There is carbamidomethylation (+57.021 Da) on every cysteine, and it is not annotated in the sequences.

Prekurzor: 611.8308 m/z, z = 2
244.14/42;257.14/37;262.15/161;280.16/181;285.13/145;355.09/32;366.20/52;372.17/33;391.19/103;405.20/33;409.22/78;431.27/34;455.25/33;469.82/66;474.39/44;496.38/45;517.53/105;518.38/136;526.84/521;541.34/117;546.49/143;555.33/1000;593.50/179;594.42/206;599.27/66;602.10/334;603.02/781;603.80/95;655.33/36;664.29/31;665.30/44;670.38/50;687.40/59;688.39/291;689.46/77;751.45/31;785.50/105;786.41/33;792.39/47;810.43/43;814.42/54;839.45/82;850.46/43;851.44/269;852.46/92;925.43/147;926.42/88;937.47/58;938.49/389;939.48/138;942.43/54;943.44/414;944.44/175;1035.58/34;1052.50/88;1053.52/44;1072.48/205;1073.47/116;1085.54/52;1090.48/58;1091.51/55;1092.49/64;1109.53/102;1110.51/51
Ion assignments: 280.16 = y2 +EK[+4.0251], 409.22 = y3 +E, 541.34 = y4 +K[+4.0251], 688.39 = y5 +F, 851.44 = y6 +Y, 938.49 = y7 +S, 469.82 = y7^2, 1052.50 = y8 +N, 526.84 = y8^2, 1109.53 = y9 +G, 555.33 = y9^2, 285.13 = b3 +IGN, 372.17 = b4 +S, 814.42 = b7 +YFK[+4.0251], 943.44 = b8 +E, 1072.48 = b9 +E, 262.15 = y2-H2O, 391.19 = y3-H2O, 670.38 = y5-H2O, 1035.58 = y8-NH3, 1092.49 = y9-NH3, 546.49 = y9-H2O^2, 355.09 = b4-NH3, 664.29 = b6-H2O, 665.30 = b6-NH3, 925.43 = b8-H2O, 257.14 = a3, 603.02 = precursor-H2O^2, 689.46 = y5 isotope, 852.46 = y6 isotope, 939.48 = y7 isotope, 944.44 = b8 isotope, 1053.52 = y8 isotope, 1073.47 = b9 isotope, 1110.51 = y9 isotope
What it could be: {"IGNSYFK[+4.0251]EEK[+4.0251]": "99%"}
Modifications: a SILAC label on K7 and a SILAC label on K10; Chemical formula: C55H75[2H]8N13O18; Cleavages seen: 9 of 9; Taxon: Homo sapiens; Precursor neutral mass: 1221.647 Da

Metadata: The sample derives from Homo sapiens. Sample conditions: strain: 293T; material: cell lysate; extract: streptavidin affinity purification. Digestion: trypsin. Acquisition instrument: LTQ Orbitrap Velos. Fragment masses are of low resolution, good to about 0.5 m/z.